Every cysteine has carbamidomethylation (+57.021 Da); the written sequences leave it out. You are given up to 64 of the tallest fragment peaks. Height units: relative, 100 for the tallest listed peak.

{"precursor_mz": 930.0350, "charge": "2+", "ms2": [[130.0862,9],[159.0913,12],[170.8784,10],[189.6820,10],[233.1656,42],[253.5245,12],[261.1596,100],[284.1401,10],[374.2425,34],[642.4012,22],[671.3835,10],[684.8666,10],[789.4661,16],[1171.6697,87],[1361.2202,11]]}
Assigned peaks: y5 642.4012, y6 789.4661, y9 1171.6697, b2 261.1596, b3 374.2425, y1-NH3 130.0862, y11-H2O 2+ 684.8666, b6-NH3 671.3835, a2 233.1656, PW internal 284.1401, imm. W 159.0913
Peptide matches:
1. IFIVNTPWVFPVLWK	probable, 90%
Modifications: none
Calculated mass: 1858.0545 Da
Precursor mass error: +0.5 ppm
Bond coverage: 5 of 14
From protein: CRAL-TRIO domain-containing protein (NEMVEDRAFT_v1g96980, A7RXE8)
Position in protein: 159-173
Species: Nematostella vectensis
Residues the ladder does not order: I1-F2, V4-T6, P7-V9, P11-K15

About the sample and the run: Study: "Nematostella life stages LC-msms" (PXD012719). The sample under study is from Nematostella vectensis. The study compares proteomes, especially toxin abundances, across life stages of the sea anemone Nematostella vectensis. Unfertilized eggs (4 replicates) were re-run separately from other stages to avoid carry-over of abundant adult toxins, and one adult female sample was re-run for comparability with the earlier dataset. enzyme=trypsin. MS used: Q Exactive. Charge deconvolution was applied to those fragments whose charge was readable.